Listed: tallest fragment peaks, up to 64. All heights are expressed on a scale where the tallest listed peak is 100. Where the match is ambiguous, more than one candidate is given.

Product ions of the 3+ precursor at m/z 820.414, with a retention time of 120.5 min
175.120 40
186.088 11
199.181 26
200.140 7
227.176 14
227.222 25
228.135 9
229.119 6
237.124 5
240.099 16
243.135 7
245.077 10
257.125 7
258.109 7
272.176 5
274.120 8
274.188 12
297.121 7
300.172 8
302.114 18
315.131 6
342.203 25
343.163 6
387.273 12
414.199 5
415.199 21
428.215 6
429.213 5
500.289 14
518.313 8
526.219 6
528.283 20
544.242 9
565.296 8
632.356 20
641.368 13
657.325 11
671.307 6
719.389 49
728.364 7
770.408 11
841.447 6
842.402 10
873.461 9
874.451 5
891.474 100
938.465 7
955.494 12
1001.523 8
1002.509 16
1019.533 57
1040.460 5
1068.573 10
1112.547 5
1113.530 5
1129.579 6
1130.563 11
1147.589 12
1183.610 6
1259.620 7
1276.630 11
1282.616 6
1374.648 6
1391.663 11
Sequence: ILDWLEANLDEQQATSNMLVR
ID confidence: 99%
Mods: none
Chemical formula: C106H171N29O36S
Calculated monoisotopic mass: 2458.2162 Da
Bonds covered: 18 of 20
Source protein: Eukaryotic translation initiation factor 4 gamma 1-like isoform X1 (eif4g1b, A0AC58HE06)
Location: 1554-1574
Species: Danio rerio
Measured neutral mass: 2458.220 Da
Stretches of unproven order: A14-T15
Annotation:
175.120 40 y1
186.088 11 int. AN
199.181 26 a2
200.140 7 int. NL-CO
227.176 14 b2
227.222 25 unknown
228.135 9 int. NL
229.119 6 int. LD
237.124 5 unknown
240.099 16 int. EQ-H2O
243.135 7 int. LE
245.077 10 int. DE
257.125 7 int. QQ
258.109 7 int. EQ
272.176 5 int. WL-CO
274.120 8 int. DW-CO
274.188 12 y2
297.121 7 int. EAN-H2O
300.172 8 int. WL
302.114 18 int. DW
315.131 6 int. EAN
342.203 25 b3
343.163 6 int. NLD
387.273 12 y3
414.199 5 int. ANLD
415.199 21 int. LDW
428.215 6 int. LEAN
429.213 5 int. WLE
500.289 14 a4
518.313 8 y4
526.219 6 unknown
528.283 20 b4
544.242 9 int. DWLE
565.296 8 y10-H2O^2+
632.356 20 y5
641.368 13 b5
657.325 11 unknown
671.307 6 unknown
719.389 49 y6
728.364 7 unknown
770.408 11 b6
841.447 6 b7
842.402 10 unknown
873.461 9 y8-H2O
874.451 5 y8-NH3
891.474 100 y8
938.465 7 b8-NH3
955.494 12 b8
1001.523 8 y9-H2O
1002.509 16 y9-NH3
1019.533 57 y9
1040.460 5 unknown
1068.573 10 b9
1112.547 5 unknown
1113.530 5 unknown
1129.579 6 y10-H2O
1130.563 11 y10-NH3
1147.589 12 y10
1183.610 6 b10
1259.620 7 unknown
1276.630 11 y11
1282.616 6 unknown
1374.648 6 y12-NH3
1391.663 11 y12

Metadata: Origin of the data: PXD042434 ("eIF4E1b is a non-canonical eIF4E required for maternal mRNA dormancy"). The sample material stems from Danio rerio. Enzyme: trypsin. Fragmentation = HCD.